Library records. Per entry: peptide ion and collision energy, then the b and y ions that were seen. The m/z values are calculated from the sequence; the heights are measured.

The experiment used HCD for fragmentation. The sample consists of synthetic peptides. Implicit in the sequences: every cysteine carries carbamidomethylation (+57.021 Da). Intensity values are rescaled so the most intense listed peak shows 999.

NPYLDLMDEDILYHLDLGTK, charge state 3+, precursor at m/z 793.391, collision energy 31
{147.113, 200}[y1] {212.103, 160}[b2] {248.160, 80}[y2] {305.182, 150}[y3] {375.166, 460}[b3]
{418.266, 450}[y4] {473.753, 60}[y8++] {488.250, 80}[b4] {533.293, 210}[y5] {586.837, 60}[y10++]
{603.277, 110}[b5] {646.377, 290}[y6] {708.872, 70}[y12++] {716.361, 100}[b6] {766.386, 210}[y13++]
{783.436, 480}[y7] {831.906, 280}[y14++] {847.402, 50}[b7] {888.448, 150}[y15++] {945.961, 340}[y16++]
{946.499, 999}[y8] {1002.503, 210}[y17++] {1059.583, 390}[y9] {1116.530, 50}[b19++] {1172.667, 70}[y10]
{1206.498, 80}[b10] {1287.694, 140}[y11] {1416.737, 100}[y12] {1531.764, 120}[y13]

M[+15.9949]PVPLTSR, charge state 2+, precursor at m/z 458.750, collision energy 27
{175.119, 20}[y1] {245.095, 220}[b2] {262.151, 20}[y2] {287.171, 120}[y5++] {336.706, 60}[y6++]
{344.164, 360}[b3] {363.199, 20}[y3] {385.232, 20}[y7++] {476.283, 30}[y4] {573.336, 999}[y5]
{672.404, 120}[y6] {769.457, 120}[y7]

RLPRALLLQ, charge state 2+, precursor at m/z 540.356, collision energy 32
{147.076, 889}[y1] {260.160, 460}[y2] {262.177, 100}[b4++] {270.192, 110}[b2] {297.695, 40}[b5++]
{354.237, 80}[b6++] {373.245, 30}[y3] {410.779, 320}[b7++] {467.321, 999}[b8++] {810.520, 490}[y7]
{820.552, 40}[b7] {923.604, 240}[y8]

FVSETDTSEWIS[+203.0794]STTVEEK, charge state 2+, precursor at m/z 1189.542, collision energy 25
{247.144, 180}[b2] {405.198, 999}[y3] {504.266, 170}[y4] {564.266, 170}[b5] {706.362, 200}[y6]
{780.341, 180}[b7] {793.394, 679}[y7] {996.416, 250}[b9] {1083.505, 250}[y8] {1182.495, 260}[b10]
{1295.579, 320}[b11]

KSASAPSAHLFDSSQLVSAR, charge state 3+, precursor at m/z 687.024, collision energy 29
{175.119, 270}[y1] {216.134, 83}[b2] {246.156, 42}[y2] {287.171, 42}[b3] {333.188, 187}[y3]
{374.203, 21}[b4] {419.214, 999}[b9++] {432.257, 125}[y4] {445.241, 83}[b5] {475.756, 416}[b10++]
{545.341, 146}[y5] {549.291, 146}[b11++] {606.804, 187}[b12++] {611.825, 42}[y11++] {629.325, 42}[b7]
{650.320, 83}[b13++] {680.354, 229}[y12++] {700.362, 479}[b8] {757.865, 62}[b15++] {759.389, 62}[y14++]
{760.431, 166}[y7] {807.915, 520}[y15++] {814.407, 83}[b16++] {837.421, 125}[b9] {843.434, 146}[y16++]
{847.463, 395}[y8] {886.950, 187}[y17++] {922.469, 395}[y18++] {962.490, 479}[y9] {965.984, 687}[y19++]
{1109.559, 791}[y10] {1222.643, 270}[y11]

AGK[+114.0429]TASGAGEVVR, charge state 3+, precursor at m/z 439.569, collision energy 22
{129.066, 70}[b2] {175.119, 60}[y1] {187.132, 10}[y3++] {251.653, 20}[y4++] {272.148, 30}[b5++]
{274.187, 130}[y2] {280.164, 120}[y5++] {315.682, 70}[y6++] {344.193, 60}[y7++] {371.204, 70}[b3]
{373.256, 380}[y3] {379.693, 110}[b8++] {387.709, 80}[y8++] {408.204, 30}[b9++] {472.251, 60}[b4]
{472.725, 40}[b10++] {473.751, 20}[y10++] {502.298, 200}[y4] {522.259, 10}[b11++] {543.289, 120}[b5]
{559.320, 999}[y5] {594.820, 80}[y11++] {623.331, 70}[y12++] {687.342, 350}[b7] {758.379, 110}[b8]
{774.410, 140}[y8] {815.401, 40}[b9] {845.448, 20}[y9] {944.443, 30}[b10]

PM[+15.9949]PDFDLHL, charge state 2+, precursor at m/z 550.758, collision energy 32
{132.102, 110}[y1] {245.095, 939}[b2] {269.161, 669}[y2] {382.245, 230}[y3] {428.714, 100}[y7++]
{457.175, 50}[b4] {485.210, 40}[b8++] {497.272, 60}[y4] {502.231, 50}[y8++] {604.244, 40}[b5]
{644.340, 150}[y5] {719.271, 110}[b6] {759.367, 80}[y6] {832.355, 110}[b7] {856.420, 999}[y7]
{1003.455, 30}[y8]